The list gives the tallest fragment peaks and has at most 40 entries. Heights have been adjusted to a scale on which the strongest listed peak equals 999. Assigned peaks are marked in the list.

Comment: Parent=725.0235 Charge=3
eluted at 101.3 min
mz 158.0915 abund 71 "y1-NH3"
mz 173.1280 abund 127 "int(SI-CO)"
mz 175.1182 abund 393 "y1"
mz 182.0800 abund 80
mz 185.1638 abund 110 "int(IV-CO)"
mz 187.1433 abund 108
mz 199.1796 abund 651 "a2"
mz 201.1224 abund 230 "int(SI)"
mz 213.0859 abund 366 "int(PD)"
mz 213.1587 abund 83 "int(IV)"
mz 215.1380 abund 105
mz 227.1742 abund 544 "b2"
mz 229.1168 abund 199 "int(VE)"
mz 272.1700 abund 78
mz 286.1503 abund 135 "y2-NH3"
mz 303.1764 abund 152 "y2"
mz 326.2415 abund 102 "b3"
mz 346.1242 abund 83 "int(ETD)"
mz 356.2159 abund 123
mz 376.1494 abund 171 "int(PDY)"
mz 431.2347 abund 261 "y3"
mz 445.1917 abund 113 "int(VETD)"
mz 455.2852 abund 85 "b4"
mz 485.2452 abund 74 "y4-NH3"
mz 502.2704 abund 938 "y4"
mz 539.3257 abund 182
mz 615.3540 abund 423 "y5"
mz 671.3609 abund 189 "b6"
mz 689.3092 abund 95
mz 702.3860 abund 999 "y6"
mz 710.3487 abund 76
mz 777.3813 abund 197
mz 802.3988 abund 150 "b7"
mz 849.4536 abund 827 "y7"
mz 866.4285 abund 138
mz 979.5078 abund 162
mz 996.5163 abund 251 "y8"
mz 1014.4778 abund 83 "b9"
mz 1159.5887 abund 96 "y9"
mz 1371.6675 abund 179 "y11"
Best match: IIVETDMPDYFFSIAQQR (confidence 99%)
PTMs: none; Elemental formula: C99H149N23O30S; Mass error: -3.4 ppm; From protein: Uncharacterized protein (NITMOv2_1981, A0A0K2GBS0); Precursor neutral mass: 2172.049 Da; Order taken from the database: T5-D6, P8-D9

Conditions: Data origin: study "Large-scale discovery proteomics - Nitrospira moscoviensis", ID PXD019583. Species sampled: Nitrospira moscoviensis. The sample was digested using trypsin. Data acquired on Q Exactive.